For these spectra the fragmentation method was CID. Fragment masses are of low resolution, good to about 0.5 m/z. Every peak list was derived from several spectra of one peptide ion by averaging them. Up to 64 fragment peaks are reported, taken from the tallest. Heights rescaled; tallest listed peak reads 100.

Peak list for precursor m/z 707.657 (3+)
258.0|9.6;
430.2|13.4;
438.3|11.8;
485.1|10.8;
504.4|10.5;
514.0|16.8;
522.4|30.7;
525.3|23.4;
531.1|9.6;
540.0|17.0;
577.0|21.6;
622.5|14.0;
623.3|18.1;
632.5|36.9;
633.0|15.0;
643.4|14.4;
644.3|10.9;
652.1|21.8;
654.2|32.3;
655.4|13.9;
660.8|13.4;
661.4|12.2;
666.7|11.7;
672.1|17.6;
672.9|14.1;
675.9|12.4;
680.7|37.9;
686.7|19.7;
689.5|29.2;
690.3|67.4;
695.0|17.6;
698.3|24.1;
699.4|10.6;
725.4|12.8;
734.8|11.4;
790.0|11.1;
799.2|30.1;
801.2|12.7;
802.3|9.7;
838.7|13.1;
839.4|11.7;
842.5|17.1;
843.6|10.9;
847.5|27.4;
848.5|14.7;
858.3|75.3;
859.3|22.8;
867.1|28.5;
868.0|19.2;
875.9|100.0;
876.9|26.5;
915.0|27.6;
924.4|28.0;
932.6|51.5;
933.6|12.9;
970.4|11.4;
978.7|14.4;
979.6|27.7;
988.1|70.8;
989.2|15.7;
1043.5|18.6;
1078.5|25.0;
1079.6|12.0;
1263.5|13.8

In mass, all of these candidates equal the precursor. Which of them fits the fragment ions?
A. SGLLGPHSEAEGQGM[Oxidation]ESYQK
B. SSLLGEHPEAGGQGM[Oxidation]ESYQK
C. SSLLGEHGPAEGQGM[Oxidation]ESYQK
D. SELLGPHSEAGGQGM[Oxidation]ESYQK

A fits best. b and y ion matches: 23 for A, 17 for B, 18 for C and 17 for D.

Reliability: very strong, 99%
What each peak is:
* 875.9 = y16^2
* 858.3 = y7
* 988.1 = b19^2
* 932.6 = y17^2
* 632.5 = b13^2
* 654.2 = y5
* 522.4 = y9^2
* 799.2 = y14^2 or b16^2
* 915.0 = b18-18^2
* 847.5 = y15^2
* 1078.5 = b11
* 525.3 = y4 or b6
* 859.3 = y7 13C
* 686.7 = y12^2
* 1043.5 = y9
* 623.3 = b13-18^2
* 842.5 = b17^2
* 540.0 = b11^2
* 622.5 = y11^2
* 1263.5 = b13
* 660.8 = b14^2
* 725.4 = b15-18^2
* 801.2 = y6
* 1079.6 = b11 13C
* 438.3 = y3
* 734.8 = b15^2
* 790.0 = b16-18^2 or y14-18^2